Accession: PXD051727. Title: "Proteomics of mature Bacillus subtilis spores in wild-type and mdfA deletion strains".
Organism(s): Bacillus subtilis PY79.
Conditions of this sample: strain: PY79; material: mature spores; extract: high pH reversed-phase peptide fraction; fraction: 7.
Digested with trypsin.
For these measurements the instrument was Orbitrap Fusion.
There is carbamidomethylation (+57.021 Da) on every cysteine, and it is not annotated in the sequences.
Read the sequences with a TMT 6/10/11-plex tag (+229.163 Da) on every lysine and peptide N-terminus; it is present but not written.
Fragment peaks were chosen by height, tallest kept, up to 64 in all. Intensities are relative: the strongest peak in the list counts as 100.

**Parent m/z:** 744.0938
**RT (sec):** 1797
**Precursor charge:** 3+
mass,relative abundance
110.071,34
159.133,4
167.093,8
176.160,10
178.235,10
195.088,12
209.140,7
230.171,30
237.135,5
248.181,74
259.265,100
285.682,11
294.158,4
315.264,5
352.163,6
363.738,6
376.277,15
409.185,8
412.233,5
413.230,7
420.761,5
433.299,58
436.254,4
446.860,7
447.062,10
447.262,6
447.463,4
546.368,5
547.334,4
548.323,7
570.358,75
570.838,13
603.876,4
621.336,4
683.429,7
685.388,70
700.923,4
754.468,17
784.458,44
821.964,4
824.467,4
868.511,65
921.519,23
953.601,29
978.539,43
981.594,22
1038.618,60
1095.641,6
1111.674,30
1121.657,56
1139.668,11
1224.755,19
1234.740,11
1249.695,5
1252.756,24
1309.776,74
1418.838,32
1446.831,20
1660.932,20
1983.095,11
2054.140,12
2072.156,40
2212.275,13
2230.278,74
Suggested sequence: IRPPVVTIM[Oxidation]GHVDHGK, probability 40%
Marked peaks: y1 +K = 376.277; y2 +G = 433.299; y3 +H = 570.358; y3(2+) = 285.682; y4 +D = 685.388; y5 +V = 784.458; y6 +H = 921.519; y7 +G = 978.539; b9 = 1252.756; b10 +G = 1309.776; b11 +H = 1446.831; b13 +VD = 1660.932; b9-H2O = 1234.740; b13-H2O(2+) = 821.964; a1 = 315.264; int GHV = 294.158; int HVD = 352.163; int GHVD = 409.185; Imm-H = 110.071; intact tag = 230.171